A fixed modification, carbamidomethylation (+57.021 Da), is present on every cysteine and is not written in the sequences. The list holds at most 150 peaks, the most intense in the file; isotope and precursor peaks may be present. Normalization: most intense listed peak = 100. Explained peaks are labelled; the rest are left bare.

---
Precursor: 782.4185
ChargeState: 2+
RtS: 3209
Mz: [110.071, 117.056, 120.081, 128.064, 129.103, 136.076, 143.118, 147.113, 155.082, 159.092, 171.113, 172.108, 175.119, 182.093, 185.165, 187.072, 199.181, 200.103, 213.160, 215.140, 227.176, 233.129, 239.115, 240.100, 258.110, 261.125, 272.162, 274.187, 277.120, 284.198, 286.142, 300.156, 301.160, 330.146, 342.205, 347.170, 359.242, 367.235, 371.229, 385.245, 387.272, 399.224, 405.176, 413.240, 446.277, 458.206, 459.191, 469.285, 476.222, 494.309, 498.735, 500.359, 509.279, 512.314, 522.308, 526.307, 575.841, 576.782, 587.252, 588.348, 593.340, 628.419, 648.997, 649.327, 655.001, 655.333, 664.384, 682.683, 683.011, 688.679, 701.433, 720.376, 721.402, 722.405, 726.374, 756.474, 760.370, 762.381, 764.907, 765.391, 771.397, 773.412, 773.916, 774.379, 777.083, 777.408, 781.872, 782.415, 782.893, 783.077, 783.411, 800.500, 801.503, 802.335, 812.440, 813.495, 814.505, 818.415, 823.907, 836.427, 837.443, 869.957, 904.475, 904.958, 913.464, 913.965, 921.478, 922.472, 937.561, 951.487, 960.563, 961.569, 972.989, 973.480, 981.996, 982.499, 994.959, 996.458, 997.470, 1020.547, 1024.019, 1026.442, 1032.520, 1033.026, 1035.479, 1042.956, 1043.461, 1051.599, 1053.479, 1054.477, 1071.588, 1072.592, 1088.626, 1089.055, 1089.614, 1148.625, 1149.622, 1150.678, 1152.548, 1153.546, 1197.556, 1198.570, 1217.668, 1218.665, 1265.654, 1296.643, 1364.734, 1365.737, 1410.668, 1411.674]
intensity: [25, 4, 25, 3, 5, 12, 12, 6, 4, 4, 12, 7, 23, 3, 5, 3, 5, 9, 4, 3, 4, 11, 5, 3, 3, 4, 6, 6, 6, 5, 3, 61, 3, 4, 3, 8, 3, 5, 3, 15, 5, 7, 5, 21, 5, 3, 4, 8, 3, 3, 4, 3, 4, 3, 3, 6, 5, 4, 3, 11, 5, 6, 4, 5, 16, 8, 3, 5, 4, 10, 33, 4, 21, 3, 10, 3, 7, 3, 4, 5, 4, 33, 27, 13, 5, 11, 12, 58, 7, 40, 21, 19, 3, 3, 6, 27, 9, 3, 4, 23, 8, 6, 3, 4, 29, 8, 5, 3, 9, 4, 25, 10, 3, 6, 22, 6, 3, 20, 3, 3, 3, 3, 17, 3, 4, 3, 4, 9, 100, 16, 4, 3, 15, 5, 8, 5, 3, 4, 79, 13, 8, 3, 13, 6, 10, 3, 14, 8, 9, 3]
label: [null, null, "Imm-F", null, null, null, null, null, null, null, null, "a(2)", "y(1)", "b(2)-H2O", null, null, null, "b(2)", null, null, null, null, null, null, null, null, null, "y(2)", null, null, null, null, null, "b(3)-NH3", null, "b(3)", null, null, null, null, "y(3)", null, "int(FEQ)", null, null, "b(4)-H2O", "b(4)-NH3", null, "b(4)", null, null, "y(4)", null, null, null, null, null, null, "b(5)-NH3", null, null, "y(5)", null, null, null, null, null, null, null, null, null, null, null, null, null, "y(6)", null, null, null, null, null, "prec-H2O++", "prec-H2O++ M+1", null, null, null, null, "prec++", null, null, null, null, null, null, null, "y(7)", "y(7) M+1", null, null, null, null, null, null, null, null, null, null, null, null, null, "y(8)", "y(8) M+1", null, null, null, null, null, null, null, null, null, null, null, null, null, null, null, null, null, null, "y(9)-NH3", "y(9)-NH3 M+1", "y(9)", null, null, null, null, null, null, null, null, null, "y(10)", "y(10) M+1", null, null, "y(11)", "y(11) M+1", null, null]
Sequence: QAFEQFGQQLLVR (prob. 99%)
Modified residues: none
Precursor mass error: +1.2 ppm
Intensity explained: 25%
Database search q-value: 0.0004
Measured neutral mass: 1562.822 Da
Order not fixed by the main ion series: Q1-A2

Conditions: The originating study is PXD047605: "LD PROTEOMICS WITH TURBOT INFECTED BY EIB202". Sample origin: Scophthalmus maximus. Digestion: trypsin. Mass spectrometer Q Exactive HF, fragmentation HCD.